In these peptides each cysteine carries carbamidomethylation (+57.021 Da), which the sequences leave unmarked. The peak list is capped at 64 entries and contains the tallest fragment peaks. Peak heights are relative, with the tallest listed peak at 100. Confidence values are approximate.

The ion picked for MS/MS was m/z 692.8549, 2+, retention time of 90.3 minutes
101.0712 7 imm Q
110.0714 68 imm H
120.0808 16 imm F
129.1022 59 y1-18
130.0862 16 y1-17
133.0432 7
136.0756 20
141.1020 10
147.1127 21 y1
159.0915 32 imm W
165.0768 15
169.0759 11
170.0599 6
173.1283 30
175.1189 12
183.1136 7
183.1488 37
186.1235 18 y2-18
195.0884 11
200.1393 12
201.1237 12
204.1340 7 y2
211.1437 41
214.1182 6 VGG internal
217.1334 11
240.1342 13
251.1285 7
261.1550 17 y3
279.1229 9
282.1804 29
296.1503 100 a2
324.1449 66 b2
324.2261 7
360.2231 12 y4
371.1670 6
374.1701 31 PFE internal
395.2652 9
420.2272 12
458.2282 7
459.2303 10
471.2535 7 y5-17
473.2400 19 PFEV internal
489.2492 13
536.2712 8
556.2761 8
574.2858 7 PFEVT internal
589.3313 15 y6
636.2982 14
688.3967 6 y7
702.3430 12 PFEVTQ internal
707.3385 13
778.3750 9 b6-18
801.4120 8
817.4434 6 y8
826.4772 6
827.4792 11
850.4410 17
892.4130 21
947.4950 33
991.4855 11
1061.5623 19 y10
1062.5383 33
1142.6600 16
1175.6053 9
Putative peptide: HWPFEVTQVGGK
Conf.: firm
Error: +1.2 ppm
Intensity explained: 50%
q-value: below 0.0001
Observed mass: 1383.695 Da
Probable second peptide in the scan: LPLAVNAASECLK, 2+, precursor 693.38. Ions: 211.14 b2 | 324.23 b3 | 395.27 b4 | 420.23 y3 | 636.30 y5 | 707.34 y6 | 892.41 y8 | 991.49 y9 | 1175.61 y11

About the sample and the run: Sample source (organism): Schistosoma mansoni. Experimental condition: material: male head; time: adult, 45 days after mouse infection; sex: male. Cleavage enzyme: trypsin.